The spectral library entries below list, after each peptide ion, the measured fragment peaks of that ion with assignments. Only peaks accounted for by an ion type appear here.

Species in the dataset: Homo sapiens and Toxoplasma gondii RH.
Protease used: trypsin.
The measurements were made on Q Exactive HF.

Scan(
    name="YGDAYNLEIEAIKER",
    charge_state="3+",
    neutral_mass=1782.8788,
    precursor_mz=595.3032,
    mass_to_charge=[136.076, 175.120, 336.120, 432.261, 616.377, 745.423, 802.412, 858.511, 969.533, 987.549, 1100.638, 1214.669],
    intensity=[20, 7, 7, 6, 20, 52, 100, 55, 14, 90, 33, 45],
    ion=["Imm-Y", "y1", "b3", "y3", "y5", "y6", "y14-NH3++", "y7", "y8-H2O", "y8", "y9", "y10"]
)
Conf.: confident, 99%

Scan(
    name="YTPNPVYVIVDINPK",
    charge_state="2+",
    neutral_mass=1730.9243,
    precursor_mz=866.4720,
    mass_to_charge=[136.076, 169.134, 184.108, 197.129, 212.103, 237.124, 244.166, 309.157, 311.173, 328.188, 341.183, 358.209, 360.193, 376.224, 408.226, 459.261, 471.295, 572.348, 586.322, 628.870, 685.390, 798.475, 897.542, 1060.605, 1159.683, 1256.730],
    intensity=[4, 3, 2, 3, 11, 2, 5, 3, 1, 2, 3, 6, 7, 1, 6, 11, 12, 9, 12, 4, 24, 45, 44, 96, 14, 100],
    ion=["Imm-Y", "int PV-CO", "int PN-CO", "int PV", "int PN", "a2", "y2", "int PNP", "int NPV", "int IVD", "y3-NH3", "y3", "int PVY", "int YVI", "int PNPV", "int PVYV", "y4", "int PVYVI", "y5", "y11++", "y6", "y7", "y8", "y9", "y10", "y11"]
)
Conf.: confident, 99%